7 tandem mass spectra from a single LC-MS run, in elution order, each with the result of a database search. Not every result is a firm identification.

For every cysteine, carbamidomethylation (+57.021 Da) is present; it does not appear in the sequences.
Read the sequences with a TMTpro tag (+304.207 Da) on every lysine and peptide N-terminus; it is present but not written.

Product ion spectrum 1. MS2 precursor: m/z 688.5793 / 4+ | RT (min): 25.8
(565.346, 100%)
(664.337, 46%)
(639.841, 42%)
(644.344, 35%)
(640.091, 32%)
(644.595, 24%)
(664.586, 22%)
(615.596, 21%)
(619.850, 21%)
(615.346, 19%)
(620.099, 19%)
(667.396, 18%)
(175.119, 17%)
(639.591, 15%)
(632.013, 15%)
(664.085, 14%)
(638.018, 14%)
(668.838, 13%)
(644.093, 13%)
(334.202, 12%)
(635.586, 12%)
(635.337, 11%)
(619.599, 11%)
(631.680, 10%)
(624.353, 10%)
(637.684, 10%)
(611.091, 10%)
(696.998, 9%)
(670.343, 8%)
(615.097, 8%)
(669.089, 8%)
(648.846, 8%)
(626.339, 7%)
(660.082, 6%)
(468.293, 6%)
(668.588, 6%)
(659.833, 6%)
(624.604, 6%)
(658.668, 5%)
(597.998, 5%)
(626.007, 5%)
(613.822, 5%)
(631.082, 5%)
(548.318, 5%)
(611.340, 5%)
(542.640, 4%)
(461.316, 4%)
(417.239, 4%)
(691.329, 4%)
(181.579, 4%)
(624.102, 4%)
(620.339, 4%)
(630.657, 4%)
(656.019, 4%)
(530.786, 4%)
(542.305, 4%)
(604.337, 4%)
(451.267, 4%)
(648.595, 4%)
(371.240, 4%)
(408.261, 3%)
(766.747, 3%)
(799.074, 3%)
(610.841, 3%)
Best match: RHS(+79.97)PS(+79.97)PRPRAPQTSS(+79.97)PPPVR (0.55) / RHS(+79.97)PSPRPRAPQTS(+79.97)S(+79.97)PPPVR (0.10) / RHS(+79.97)PSPRPRAPQT(+79.97)SS(+79.97)PPPVR (0.10) / RHS(+79.97)PS(+79.97)PRPRAPQTS(+79.97)SPPPVR (0.05)
Too few site-determining ions to place the modification firmly.
Peaks accounted for for the first candidate: 175.119: y1 | 334.202: b3-H3PO4++ | 371.240: y3 | 451.267: y4-NH3 | 461.316: b1 | 468.293: y4 | 548.318: y5-NH3 | 565.346: y5 | 664.085: prec-H3PO4++++ | 667.396: b3-H3PO4

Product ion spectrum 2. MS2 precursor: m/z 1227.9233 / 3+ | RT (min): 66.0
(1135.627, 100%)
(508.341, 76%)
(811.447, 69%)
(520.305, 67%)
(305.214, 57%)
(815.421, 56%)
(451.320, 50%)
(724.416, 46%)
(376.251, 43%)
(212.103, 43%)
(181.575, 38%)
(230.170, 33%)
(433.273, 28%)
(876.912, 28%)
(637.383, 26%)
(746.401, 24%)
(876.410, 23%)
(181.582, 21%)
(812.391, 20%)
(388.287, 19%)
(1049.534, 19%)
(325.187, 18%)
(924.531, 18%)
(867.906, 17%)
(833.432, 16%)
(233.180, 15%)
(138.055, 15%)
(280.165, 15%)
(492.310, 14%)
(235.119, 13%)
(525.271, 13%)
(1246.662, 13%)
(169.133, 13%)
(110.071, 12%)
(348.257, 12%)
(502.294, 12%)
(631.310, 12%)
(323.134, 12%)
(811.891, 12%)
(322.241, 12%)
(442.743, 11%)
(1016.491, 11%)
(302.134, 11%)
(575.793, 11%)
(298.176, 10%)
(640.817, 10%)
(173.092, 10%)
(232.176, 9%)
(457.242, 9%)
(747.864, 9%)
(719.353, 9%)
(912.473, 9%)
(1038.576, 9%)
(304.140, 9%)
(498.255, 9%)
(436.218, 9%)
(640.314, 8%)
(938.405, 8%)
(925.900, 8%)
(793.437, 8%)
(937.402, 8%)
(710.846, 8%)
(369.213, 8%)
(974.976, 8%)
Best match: AGSPES(+79.97)PHTEGTGQEPVTAEAQPNISSEGK picked at isotope +1 (0.95) / AGSPESPHT(+79.97)EGTGQEPVTAEAQPNISSEGK picked at isotope +1 (0.05)
Too few site-determining ions to place the modification firmly.
Peaks accounted for for the first candidate: 110.071: immonium H | 173.092: int TA | 212.103: int PN | 235.119: int PH | 280.165: int PVT-H2O | 298.176: int PVT | 302.134: int TAE | 305.214: cleaved tag | 325.187: int PNI | 348.257: a1 | 369.213: int PVTA | 376.251: b1 | 433.273: b2 | 451.320: y1 | 492.310: a3 | 498.255: int PVTAE | 502.294: b3-H2O | 508.341: y2 | 520.305: b3 | 525.271: b8-H3PO4++ | 575.793: b9-H3PO4++ | 637.383: y3 | 640.314: b10-H3PO4++ | 640.817: b10-H3PO4++ 13C | 719.353: b12-H3PO4++ | 724.416: y4 | 746.401: b5 | 747.864: b13-H3PO4++ | 793.437: y5-H2O | 811.447: y5 | 811.891: b14-H3PO4++ | 812.391: b14-H3PO4++ 13C | 815.421: b6-H3PO4 | 876.410: b15-H3PO4++ | 876.912: b15-H3PO4++ 13C | 912.473: b7-H3PO4 | 924.531: y6 | 1038.576: y7 | 1049.534: b8-H3PO4 | 1135.627: y8 | 1246.662: y9-NH3

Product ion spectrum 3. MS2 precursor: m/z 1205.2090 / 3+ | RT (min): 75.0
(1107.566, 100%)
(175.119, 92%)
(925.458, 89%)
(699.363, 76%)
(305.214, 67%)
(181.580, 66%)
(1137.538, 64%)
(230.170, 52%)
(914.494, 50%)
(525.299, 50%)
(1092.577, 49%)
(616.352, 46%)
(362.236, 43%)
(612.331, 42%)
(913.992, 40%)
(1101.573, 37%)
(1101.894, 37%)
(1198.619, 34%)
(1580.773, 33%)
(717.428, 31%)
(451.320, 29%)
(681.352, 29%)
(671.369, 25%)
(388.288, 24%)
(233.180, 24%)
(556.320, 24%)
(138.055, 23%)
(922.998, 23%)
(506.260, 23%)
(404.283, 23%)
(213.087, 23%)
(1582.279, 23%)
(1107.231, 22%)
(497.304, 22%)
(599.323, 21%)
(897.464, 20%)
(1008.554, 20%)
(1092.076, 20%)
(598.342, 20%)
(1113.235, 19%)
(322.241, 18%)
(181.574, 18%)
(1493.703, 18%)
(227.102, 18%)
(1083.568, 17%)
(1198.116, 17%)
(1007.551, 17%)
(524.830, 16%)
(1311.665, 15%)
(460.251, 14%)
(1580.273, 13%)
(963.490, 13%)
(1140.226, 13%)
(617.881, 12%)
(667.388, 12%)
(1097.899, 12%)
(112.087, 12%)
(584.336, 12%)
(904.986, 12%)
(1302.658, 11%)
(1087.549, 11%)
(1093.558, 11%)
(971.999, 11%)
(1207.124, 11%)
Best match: GYSSPEPDIQDS(+79.97)S(+79.97)GS(+79.97)EAQSVKPSTRR (0.70)
Peaks accounted for: 112.087: immonium R-NH3 | 175.119: y1 | 305.214: cleaved tag | 362.236: b1 | 497.304: a2 | 524.830: y6++ | 525.299: b2 | 584.336: a3 | 598.342: y5-H2O | 599.323: y5-NH3 | 612.331: b3 | 616.352: y5 | 617.881: y8++ | 671.369: a4 | 681.352: b4-H2O | 699.363: b4 | 717.428: y10++ | 897.464: a6 | 925.458: b6 | 1137.538: b8 | 1493.703: b11

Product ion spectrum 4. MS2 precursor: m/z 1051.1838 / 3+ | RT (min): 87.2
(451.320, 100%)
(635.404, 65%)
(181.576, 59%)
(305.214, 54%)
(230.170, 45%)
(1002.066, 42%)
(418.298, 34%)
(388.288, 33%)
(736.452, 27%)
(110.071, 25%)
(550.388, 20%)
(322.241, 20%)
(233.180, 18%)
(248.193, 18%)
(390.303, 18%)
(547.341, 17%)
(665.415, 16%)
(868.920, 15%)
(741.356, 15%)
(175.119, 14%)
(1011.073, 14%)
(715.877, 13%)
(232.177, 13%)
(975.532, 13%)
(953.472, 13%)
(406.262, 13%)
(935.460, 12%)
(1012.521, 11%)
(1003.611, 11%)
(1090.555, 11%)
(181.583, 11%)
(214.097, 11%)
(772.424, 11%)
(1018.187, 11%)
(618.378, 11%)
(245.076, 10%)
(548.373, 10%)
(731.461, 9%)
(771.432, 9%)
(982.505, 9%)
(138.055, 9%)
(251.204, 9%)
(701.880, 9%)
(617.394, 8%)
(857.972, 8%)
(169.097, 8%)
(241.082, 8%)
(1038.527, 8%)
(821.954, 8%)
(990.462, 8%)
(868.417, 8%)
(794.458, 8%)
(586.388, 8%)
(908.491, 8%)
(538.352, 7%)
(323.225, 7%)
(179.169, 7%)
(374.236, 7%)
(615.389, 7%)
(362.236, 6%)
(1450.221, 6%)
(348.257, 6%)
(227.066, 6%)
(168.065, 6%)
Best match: LEAIEDDSGRETDSS(+79.97)SAPAVTPSK picked at isotope +1 (0.30) / LEAIEDDSGRETDS(+79.97)SSAPAVTPSK picked at isotope +1 (0.30) / LEAIEDDSGRETDSSS(+79.97)APAVTPSK picked at isotope +1 (0.30)
Too few site-determining ions to place the modification firmly.
Peaks accounted for for the first candidate: 305.214: cleaved tag | 390.303: a1 | 418.298: b1 | 451.320: y1 | 538.352: y2 | 547.341: b2 | 617.394: y3-H2O | 618.378: b3 | 635.404: y3 | 731.461: b4 | 736.452: y4 | 868.417: b13++ | 868.920: b13++ 13C | 975.532: b6 | 1003.611: y7 | 1018.187: prec-H3PO4+++ | 1090.555: b7

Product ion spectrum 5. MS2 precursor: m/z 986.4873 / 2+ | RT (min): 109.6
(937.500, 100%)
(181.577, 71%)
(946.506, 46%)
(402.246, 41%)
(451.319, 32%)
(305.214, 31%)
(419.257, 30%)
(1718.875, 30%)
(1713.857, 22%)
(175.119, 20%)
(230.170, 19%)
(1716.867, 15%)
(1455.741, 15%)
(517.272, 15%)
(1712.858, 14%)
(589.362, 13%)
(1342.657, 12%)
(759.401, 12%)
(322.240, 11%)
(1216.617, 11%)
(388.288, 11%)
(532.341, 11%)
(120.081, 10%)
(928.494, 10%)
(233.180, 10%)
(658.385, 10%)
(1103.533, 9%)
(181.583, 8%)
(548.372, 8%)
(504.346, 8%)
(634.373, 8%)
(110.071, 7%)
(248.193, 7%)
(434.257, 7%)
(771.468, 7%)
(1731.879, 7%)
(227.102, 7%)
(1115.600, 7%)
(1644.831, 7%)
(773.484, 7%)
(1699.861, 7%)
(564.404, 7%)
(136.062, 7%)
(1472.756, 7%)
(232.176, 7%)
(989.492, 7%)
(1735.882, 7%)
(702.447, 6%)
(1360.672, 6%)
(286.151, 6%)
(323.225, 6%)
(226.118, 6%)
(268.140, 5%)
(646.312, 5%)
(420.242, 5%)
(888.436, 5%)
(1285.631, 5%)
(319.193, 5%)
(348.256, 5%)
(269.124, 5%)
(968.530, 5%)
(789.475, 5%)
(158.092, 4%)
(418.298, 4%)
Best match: NLGSINT(+79.97)ELQ(+0.98)DVQR (0.90)
Peaks accounted for: 158.092: y1-NH3 | 175.119: y1 | 286.151: y2-NH3 | 305.214: cleaved tag | 402.246: y3 | 419.257: b1 | 504.346: a2 | 517.272: y4 | 532.341: b2 | 589.362: b3 | 646.312: y5 | 658.385: b4-H2O | 759.401: y6 | 771.468: b5-H2O | 789.475: b5 | 888.436: y7 | 937.500: prec-H3PO4++ | 1115.600: b8-H3PO4 | 1285.631: y11-H3PO4 | 1342.657: y12-H3PO4 | 1455.741: y13-H3PO4 | 1472.756: b11-H3PO4

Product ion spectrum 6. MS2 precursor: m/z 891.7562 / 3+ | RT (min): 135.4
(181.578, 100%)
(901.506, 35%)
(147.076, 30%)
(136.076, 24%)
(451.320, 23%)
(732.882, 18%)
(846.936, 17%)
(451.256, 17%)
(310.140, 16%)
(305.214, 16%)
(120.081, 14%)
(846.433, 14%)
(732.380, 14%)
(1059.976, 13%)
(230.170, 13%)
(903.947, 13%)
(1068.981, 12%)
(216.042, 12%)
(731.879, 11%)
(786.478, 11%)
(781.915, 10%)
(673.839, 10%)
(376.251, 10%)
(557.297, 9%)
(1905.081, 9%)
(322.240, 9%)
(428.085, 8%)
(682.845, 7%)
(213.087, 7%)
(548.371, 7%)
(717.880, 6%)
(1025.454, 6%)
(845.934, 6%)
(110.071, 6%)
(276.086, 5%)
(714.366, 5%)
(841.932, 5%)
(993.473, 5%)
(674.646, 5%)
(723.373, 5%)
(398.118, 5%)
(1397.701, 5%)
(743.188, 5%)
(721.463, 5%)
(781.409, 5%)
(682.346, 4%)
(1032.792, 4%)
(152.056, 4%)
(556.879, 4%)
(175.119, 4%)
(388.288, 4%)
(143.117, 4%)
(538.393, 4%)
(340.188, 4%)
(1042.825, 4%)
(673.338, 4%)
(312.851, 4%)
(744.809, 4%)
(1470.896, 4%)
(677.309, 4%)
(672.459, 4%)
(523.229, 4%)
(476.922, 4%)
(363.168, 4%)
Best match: RIPDDPDYSVVEDYS(+79.97)LLYQ picked at isotope +2 (0.55) / RIPDDPDYSVVEDY(+79.97)SLLYQ picked at isotope +2 (0.40)
Too few site-determining ions to place the modification firmly.
Peaks accounted for for the first candidate: 136.076: immonium Y | 147.076: y1 | 305.214: cleaved tag | 310.140: y2 | 451.256: b5++ | 557.297: b7++ | 673.338: b9-H2O++ | 673.839: b9-H2O++ 13C | 682.346: b9++ | 682.845: b9++ 13C | 731.879: b10++ | 732.380: b10++ 13C | 732.882: b10++ 13C2 | 781.409: b11++ | 781.915: b11++ 13C | 786.478: b4 | 845.934: b12++ | 846.433: b12++ 13C | 846.936: b12++ 13C2 | 901.506: b5

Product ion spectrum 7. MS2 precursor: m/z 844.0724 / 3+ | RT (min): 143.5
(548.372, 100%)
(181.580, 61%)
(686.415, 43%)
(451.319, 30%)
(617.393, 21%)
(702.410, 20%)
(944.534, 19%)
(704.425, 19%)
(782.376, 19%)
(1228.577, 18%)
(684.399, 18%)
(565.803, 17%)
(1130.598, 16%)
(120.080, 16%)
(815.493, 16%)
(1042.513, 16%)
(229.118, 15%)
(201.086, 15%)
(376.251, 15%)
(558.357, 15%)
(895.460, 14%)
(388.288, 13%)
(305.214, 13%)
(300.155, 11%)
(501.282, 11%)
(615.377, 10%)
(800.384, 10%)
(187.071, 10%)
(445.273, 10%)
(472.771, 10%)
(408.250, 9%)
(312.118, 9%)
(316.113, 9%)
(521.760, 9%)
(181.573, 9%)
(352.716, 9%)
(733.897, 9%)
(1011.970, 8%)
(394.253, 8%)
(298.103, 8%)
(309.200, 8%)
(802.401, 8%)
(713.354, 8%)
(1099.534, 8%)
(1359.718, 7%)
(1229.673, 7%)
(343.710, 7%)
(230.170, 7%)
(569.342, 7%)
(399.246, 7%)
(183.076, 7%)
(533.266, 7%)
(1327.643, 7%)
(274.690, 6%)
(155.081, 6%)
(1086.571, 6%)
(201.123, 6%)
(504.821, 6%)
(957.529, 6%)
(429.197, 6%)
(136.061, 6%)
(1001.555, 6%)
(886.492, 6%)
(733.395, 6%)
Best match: AS(+79.97)LGSLEGEVEAEASS(+79.97)PK picked at isotope +1 (0.98)
Peaks accounted for: 183.076: int EA-H2O | 187.071: int EG | 201.086: int EA | 201.123: int SL | 229.118: int EV | 274.690: y2++ | 298.103: int EGE-H2O | 300.155: int LEG | 305.214: cleaved tag | 309.200: y3-H3PO4++ | 316.113: int EGE | 352.716: y4-H3PO4++ | 376.251: b1 | 429.197: int LEGE | 445.273: b2-H3PO4 | 451.319: y1 | 548.372: y2 | 558.357: b3-H3PO4 | 615.377: b4-H3PO4 | 617.393: y3-H3PO4 | 702.410: b5-H3PO4 | 704.425: y4-H3PO4 | 713.354: b4 | 782.376: b5-H2O | 800.384: b5 | 802.401: y4 | 815.493: b6-H3PO4 | 895.460: b6-H2O | 944.534: b7-H3PO4 | 1001.555: b8-H3PO4 | 1042.513: b7 | 1099.534: b8 | 1130.598: b9-H3PO4 | 1228.577: b9 | 1229.673: b10-H3PO4 | 1327.643: b10

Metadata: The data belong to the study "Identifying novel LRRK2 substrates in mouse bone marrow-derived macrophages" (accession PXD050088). The sample was obtained from Mus musculus. Cells lysed in urea buffer, reduced, alkylated, digested with LysC and trypsin, TMTpro 16-plex labelled and pooled. Phosphopeptides enriched by sequential metal oxide affinity chromatography (SMOAC), basic reversed-phase fractionated, analysed on an Orbitrap Eclipse with HCD MS2 or SPS MS3. Recorded for this sample: material: bone marrow-derived macrophages. Cleavage enzyme: trypsin. Mass spectrometer: Orbitrap Eclipse. Fragmentation method: HCD.